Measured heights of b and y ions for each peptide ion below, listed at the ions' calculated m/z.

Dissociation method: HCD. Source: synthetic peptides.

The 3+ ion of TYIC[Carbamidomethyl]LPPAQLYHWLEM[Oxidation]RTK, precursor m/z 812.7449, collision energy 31
147.113	2	y1+
265.118	30	b2+
378.202	7	b3+
538.233	6	b4+
551.297	3	y4+
680.340	2	y5+
793.424	2	y6+
796.406	2	y12++
844.932	9	y13++
845.423	7	b7+
893.459	100	y14++
950.001	14	y15++
979.503	3	y7+
1030.016	15	y16++
1086.558	7	y17++
1116.562	3	y8+
1279.625	2	y9+

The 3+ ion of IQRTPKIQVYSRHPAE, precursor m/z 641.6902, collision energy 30
148.060	70	y1+
219.098	21	y2+
242.150	14	b2+
316.150	100	y3+
362.727	21	b6++
398.251	5	b3+
419.269	28	b7++
453.209	7	y4+
483.298	33	b8++
499.299	12	b4+
532.832	26	b9++
543.770	19	y9++
600.312	19	y10++
609.310	12	y5+
696.342	30	y6+
724.446	37	b6+
735.931	30	b12++
804.460	77	b13++
837.531	14	b7+
859.406	74	y7+
905.490	7	y15++
958.474	44	y8+
1086.533	19	y9+

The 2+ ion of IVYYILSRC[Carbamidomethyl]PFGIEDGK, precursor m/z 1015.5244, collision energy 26
147.113	14	y1+
204.134	100	y2+
213.160	37	b2+
319.161	53	y3+
376.223	39	b3+
448.204	69	y4+
539.286	36	b4+
561.288	14	y5+
618.309	40	y6+
652.370	24	b5+
689.843	9	y12++
746.385	15	y13++
765.378	6	y7+
765.455	10	b6+
827.917	33	y14++
862.430	43	y8+
909.448	96	y15++
958.982	17	y16++
1008.588	41	b8+
1022.461	23	y9+
1168.618	46	b9+
1178.562	15	y10+
1265.594	55	y11+
1378.678	53	y12+
1412.740	36	b11+
1469.761	16	b12+
1491.762	26	y13+
1582.845	44	b13+
1654.826	17	y14+
1711.888	33	b14+
1817.889	10	y15+
1826.915	60	b15+
1883.936	9	b16+

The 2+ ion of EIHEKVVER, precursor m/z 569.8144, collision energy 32
175.119	17	y1+
243.134	2	b2+
304.162	4	y2+
380.193	20	b3+
403.230	10	y3+
448.751	100	y7++
502.298	19	y4+
505.293	14	y8++
509.235	6	b4+
630.393	37	y5+
759.436	53	y6+
896.495	21	y7+
964.510	3	b8+

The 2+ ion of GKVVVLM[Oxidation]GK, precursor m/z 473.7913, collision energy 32
147.113	16	y1+
186.124	100	b2+
204.134	13	y2+
285.192	44	b3+
351.170	29	y3+
384.261	12	b4+
445.281	3	y8++
464.254	37	y4+
483.329	3	b5+
563.322	39	y5+
596.413	2	b6+
662.391	63	y6+
743.448	2	b7+
761.459	46	y7+